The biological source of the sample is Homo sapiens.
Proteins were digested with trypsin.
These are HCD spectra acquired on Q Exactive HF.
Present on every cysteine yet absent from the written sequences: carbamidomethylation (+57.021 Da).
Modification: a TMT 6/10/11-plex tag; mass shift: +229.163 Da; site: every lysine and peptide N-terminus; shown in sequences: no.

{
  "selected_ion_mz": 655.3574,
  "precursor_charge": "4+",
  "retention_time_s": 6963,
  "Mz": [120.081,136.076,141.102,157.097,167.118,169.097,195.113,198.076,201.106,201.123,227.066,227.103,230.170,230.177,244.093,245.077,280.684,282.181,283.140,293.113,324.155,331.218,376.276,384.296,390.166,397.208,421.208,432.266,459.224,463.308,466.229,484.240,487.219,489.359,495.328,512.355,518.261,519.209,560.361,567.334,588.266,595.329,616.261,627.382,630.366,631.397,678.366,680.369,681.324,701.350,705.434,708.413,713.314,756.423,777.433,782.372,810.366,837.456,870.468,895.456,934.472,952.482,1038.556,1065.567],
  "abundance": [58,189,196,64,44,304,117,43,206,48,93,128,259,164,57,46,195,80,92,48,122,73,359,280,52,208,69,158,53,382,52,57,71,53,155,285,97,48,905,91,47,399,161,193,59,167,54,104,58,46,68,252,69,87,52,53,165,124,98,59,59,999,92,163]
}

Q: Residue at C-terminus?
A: Lysine, symbol K.

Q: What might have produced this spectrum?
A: TTYLEDLPPPPEYELAPSK (confident)

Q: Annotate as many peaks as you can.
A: 136.076 [Imm-Y] | 141.102 [internal-AP-CO] | 167.118 [internal-PP-CO] | 169.097 [internal-AP] | 195.113 [internal-PP] | 227.066 [internal-ED-H2O] | 227.103 [internal-PE] | 230.170 [intact tag] | 245.077 [internal-ED] | 280.684 [y3++] | 282.181 [internal-LAP] | 293.113 [internal-EY] | 324.155 [internal-PPE] | 331.218 [b1] | 376.276 [y1] | 390.166 [internal-PEY] | 421.208 [internal-PPPE] | 432.266 [b2] | 463.308 [y2] | 487.219 [internal-PPEY] | 518.261 [internal-PPPPE] | 519.209 [internal-PEYE] | 560.361 [y3] | 567.334 [a3] | 595.329 [b3] | 616.261 [internal-PPEYE] | 631.397 [y4] | 680.369 [y10++] | 681.324 [internal-PPPPEY] | 708.413 [b4] | 713.314 [internal-PPPEYE] | 837.456 [b5] | 934.472 [b6-H2O] | 952.482 [b6] | 1065.567 [b7]

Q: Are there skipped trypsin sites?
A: No missed cleavages.

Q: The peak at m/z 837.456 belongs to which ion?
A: You are looking at b5 at m/z 837.456, which corresponds to the first 5 residues (TTYLE), charge 1+.

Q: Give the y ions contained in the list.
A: y1, y2, y3, y4 and y10.

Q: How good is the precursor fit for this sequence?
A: A theoretical m/z of 655.3556 puts the error at +2.8 ppm.